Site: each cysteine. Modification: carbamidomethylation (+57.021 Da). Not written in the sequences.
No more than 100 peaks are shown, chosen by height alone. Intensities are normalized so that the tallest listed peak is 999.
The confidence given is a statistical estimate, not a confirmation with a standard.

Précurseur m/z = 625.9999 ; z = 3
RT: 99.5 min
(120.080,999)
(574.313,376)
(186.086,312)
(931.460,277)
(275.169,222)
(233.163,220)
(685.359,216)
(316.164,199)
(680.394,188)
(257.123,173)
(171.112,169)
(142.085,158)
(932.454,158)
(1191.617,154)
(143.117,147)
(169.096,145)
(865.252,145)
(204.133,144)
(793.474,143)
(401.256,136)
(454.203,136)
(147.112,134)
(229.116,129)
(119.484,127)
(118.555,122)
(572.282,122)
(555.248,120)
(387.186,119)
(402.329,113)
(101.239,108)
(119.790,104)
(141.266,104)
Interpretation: ANAPAFIFIDEIDALAGK (prob. 0.99)
PTMs: none | Precursor error: +0.0 ppm | Matched intensity: 61% | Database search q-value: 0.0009 | Protein match: AAA+ ATPase domain-containing protein (AXG93_2016s1270, A0A176VWR6)
Annotation:
y1: 147.112
y2: 204.133
y3: 275.169
y6: 574.313
y9: 931.460
y11: 1191.617
b2: 186.086
b3: 257.123
b6: 572.282
b7: 685.359
b6-NH3: 555.248
internal AP: 169.096
internal ID: 229.116
internal PAF: 316.164
F immonium: 120.080

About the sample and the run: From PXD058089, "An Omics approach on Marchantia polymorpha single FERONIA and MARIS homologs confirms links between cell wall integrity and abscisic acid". Organism(s): Marchantia polymorpha. The sample: run type: fraction series; material: thallus with rhizoids; pooled conditions: Tak-1, Tak-2, Mpfer-1, Mpmri-1; extract: strong cation exchange fractionation; fraction: SCX fraction 7. Digestion of the proteins employed trypsin. The fragmentation method was HCD, and the measurements were made on Q Exactive Plus.